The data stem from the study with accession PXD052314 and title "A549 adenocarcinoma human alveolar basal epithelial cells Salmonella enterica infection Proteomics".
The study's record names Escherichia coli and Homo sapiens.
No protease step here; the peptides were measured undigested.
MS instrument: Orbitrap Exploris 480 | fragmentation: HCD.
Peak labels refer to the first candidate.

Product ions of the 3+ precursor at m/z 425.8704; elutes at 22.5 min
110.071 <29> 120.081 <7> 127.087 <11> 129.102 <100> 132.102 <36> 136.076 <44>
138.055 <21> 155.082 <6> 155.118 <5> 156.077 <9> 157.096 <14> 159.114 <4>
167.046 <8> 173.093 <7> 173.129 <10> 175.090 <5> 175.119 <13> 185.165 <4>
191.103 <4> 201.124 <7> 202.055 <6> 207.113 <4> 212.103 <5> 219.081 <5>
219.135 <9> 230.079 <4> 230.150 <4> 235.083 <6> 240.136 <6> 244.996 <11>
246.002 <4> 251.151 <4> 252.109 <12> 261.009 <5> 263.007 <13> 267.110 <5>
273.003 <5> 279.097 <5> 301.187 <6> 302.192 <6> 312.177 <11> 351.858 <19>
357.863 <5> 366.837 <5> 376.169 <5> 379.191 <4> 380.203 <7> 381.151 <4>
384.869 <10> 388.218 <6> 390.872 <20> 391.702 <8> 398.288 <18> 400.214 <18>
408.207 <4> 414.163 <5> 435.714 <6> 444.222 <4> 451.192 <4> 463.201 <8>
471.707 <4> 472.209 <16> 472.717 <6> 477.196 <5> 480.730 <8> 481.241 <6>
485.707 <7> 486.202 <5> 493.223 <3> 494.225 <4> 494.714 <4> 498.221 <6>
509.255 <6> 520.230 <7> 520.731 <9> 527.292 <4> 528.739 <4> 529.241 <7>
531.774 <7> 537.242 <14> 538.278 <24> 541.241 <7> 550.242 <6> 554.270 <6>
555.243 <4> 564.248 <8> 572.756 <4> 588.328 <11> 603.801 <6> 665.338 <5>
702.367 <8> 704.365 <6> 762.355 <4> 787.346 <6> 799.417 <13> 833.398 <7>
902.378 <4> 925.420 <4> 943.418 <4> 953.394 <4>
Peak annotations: y1 +L = 132.102, y2 +S = 219.135, b2 +GV = 157.096, b4 +NH = 408.207, b5 +E = 537.242, b6 +K = 665.338, b8 +YD = 943.418, b9^2+ +N = 529.241, b10^2+ +S = 572.756, y2-18 = 201.124, y8-18^2+ = 494.225, y8-17^2+ = 494.714, b8-18 = 925.420, b9-18^2+ = 520.230, b9-17^2+ = 520.731, b10-17^2+ = 564.248, a2 = 129.102, a4 = 380.203, int. NHE = 381.151, immonium H = 110.071, immonium Y = 136.076
Ranking:
  GVNHEKYDNSL, probability 99%
Modifications: none
Calculated monoisotopic mass: 1274.5891 Da
Precursor error: +0.2 ppm
Bonds covered: 7 of 10
Order taken from the database: G1-V2, N3-H4, Y7-D8